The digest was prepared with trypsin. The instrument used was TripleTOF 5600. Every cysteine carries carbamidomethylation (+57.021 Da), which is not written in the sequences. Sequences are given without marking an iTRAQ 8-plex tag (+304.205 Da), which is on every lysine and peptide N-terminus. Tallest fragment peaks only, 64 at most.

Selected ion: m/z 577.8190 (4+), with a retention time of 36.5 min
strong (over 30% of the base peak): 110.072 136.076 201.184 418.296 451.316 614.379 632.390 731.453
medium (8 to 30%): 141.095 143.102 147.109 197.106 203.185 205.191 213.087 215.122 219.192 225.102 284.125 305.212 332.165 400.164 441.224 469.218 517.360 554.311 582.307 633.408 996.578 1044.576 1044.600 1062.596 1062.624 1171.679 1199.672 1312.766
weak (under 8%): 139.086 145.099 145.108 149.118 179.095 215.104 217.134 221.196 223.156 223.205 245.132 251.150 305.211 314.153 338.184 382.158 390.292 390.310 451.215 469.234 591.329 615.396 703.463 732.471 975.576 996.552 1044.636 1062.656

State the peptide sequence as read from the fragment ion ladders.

For the precursor at m/z 577.8190 in charge state 4+, the neutral mass is 2307.247 Da.

Series: y; read from: C-terminus; start: water plus a proton (19.018):
y1 451.316: +432.298 = K(+304.21)
y2 614.379: +163.063 = Y
y? 996.578: +382.199 = a stretch of undetermined residues
Beyond the last y ion, up to the whole peptide (MH+): 1311.68 = a stretch of undetermined residues

b ions read from the N-terminal end; the starting point is a proton (1.007):
b1 418.296: +417.289 = L/I with the terminal +304.21
b2 517.360: +99.064 = V
b3 632.390: +115.030 = D
b4 731.453: +99.063 = V
b6 975.576: +244.123 = a gap that fits F + P, or L/I + M (order open)
b7 1062.624: +87.048 = S
b8 1199.672: +137.048 = H
b9 1312.766: +113.094 = L/I

Reading, N- to C-terminus: LVDV(244.123 Da)SHL(382.199 Da)YK (unresolved stretches are given as masses). L is written for L/I.

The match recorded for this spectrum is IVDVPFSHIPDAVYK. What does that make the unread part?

244.123: PF, 244.121 by calculation
382.199: PDAV, 382.185 by calculation
Calculated mass 2307.309 Da; observed 2307.247 Da.

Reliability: 99%
Marked peaks: 632.390 -> b3, 136.076 -> imm(Y), 418.296 -> b1, 451.316 -> y1, 110.072 -> imm(H), 614.379 -> y2, 731.453 -> b4, 213.087 -> internal-PD, 284.125 -> internal-PDA, 1199.672 -> b8, 469.218 -> internal-PFSH, 517.360 -> b2, 1044.600 -> b7-H2O, 1062.624 -> b7, 1312.766 -> b9, 1171.679 -> a8, 996.578 -> y6, 223.156 -> internal-HI-CO, 305.211 -> cleaved tag, 975.576 -> b6, 703.463 -> a4, 215.104 -> internal-VD, 338.184 -> internal-SHI, 591.329 -> b8-H2O++, 251.150 -> internal-HI